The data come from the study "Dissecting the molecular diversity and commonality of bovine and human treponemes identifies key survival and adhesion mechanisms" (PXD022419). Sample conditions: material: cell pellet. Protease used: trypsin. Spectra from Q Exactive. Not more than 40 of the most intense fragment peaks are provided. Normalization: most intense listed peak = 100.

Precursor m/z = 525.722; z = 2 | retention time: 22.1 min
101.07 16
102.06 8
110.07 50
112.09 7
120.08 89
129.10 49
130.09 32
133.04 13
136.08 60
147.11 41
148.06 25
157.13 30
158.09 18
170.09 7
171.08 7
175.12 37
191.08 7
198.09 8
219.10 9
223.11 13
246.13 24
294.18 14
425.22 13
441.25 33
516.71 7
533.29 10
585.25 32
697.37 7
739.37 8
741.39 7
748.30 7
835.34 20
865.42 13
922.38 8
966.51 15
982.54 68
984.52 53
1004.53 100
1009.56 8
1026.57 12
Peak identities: y1 +R (175.12) | y3 +SY (425.22) | y4 +C(+57.02) (585.25) | y5 +Y (748.30) | y6 +S (835.34) | y7 +S (922.38) | y1-NH3 (158.09) | b2-H2O (198.09) | a1 (101.07) | prec-H2O^2 (516.71) | immonium R-NH3 (112.09) | immonium C(cam) (133.04) | immonium Y (136.08)
Assignment: QSSYC(+57.02)SYR, very strong
Modifications: carbamidomethylation on C5; Molecular formula: C43H63N13O16S; Cleavages seen: 6 of 7; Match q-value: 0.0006; Protein match: ABC transporter ATP-binding protein/permease (FUT82_04290, A0A0B7GVY7); Location: 76-83; Stretches of unproven order: S6-Y7